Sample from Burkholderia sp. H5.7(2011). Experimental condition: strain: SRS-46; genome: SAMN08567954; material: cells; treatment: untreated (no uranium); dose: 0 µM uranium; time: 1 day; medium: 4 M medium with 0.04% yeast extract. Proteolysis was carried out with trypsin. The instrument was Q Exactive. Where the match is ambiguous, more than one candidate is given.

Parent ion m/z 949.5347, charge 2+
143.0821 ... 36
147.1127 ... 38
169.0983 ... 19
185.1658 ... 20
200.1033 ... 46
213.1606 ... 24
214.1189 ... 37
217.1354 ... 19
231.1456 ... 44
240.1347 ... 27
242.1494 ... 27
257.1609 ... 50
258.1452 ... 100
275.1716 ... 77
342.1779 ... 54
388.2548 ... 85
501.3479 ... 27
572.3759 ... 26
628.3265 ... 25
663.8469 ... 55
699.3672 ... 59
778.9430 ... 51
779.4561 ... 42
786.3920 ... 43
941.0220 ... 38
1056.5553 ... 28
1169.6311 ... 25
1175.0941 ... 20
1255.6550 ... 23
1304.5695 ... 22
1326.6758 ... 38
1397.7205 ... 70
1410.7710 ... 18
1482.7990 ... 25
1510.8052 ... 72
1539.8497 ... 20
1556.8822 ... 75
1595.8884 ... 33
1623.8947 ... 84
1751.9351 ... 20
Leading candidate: VAAQPAVARDEFAALLQK
Posterior probability: 0.90
Mods: none
Elemental formula: C85H140N24O25
Calculated monoisotopic mass: 1897.0421 Da
Precursor mass error: +6.7 ppm
Bonds covered: 7 of 17
Observed mass: 1897.055 Da
Residues whose order the peaks leave open: V1-A3, Q4-F12
Fragment matches: internal AA at 143.0821 | y1 at 147.1127 | internal PA at 169.0983 | internal AQ at 200.1033 | b3 at 242.1494 | y2-H2O at 257.1609 | y2-NH3 at 258.1452 | y2 at 275.1716 | y3 at 388.2548 | y4 at 501.3479 | y5 at 572.3759 | b12^2 at 628.3265 | b13^2 at 663.8469 | b14^2 at 699.3672 | precursor-NH3^2 at 941.0220 | b12 at 1255.6550 | b13 at 1326.6758 | b14 at 1397.7205 | b15 at 1510.8052 | a16 at 1595.8884 | b16 at 1623.8947 | b17 at 1751.9351